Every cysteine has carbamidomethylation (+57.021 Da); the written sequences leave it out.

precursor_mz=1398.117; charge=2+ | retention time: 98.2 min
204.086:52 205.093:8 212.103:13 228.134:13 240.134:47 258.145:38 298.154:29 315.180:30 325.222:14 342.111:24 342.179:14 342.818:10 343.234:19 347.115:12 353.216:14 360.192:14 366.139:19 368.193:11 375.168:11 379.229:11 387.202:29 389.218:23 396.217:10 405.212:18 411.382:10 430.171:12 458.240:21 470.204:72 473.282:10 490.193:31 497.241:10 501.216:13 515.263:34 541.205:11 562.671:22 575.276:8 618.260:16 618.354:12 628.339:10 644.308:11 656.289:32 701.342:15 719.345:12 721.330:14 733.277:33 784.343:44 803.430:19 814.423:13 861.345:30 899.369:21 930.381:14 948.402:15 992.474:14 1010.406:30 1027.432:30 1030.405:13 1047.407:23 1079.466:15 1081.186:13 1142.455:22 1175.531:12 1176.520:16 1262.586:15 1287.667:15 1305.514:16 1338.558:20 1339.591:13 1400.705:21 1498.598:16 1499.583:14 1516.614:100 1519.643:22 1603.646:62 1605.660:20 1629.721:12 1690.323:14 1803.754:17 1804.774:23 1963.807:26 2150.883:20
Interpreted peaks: {"b(3)-H2O": 240.134, "b(3)": 258.145, "y(2)": 342.111, "b(4)-H2O": 353.216, "internal PNY": 375.168, "internal IFGA": 389.218, "internal GSIF": 405.212, "internal DGAW": 430.171, "y(3)": 470.204, "internal PNYD": 490.193, "b(7)-H2O": 628.339, "y(4)": 656.289, "internal PNYDQD": 733.277, "y(6)": 784.343, "b(8)-H2O": 814.423, "y(7)": 899.369, "b(9)": 992.474, "y(8)-NH3": 1010.406, "y(8)": 1027.432, "y(9)": 1142.455, "y(10)": 1305.514, "y(12)-H2O": 1498.598, "y(12)-NH3": 1499.583, "y(12)": 1516.614, "y(13)": 1603.646, "y(15)": 1803.754, "y(16)": 1963.807}
First choice: IGSIFGAWCSLSPNYDQDGAWKYC, probability 99%
Mods: only the fixed ones
Formula: C126H175N31O38S2
Monoisotopic mass: 2794.2156 Da
Neutral mass: 2794.219 Da

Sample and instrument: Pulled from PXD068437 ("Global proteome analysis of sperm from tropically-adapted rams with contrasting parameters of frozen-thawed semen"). Sample species: Ovis aries. The sample: strain: hair sheep. Digestion enzyme: trypsin. Instrument for these spectra: Q Exactive Plus.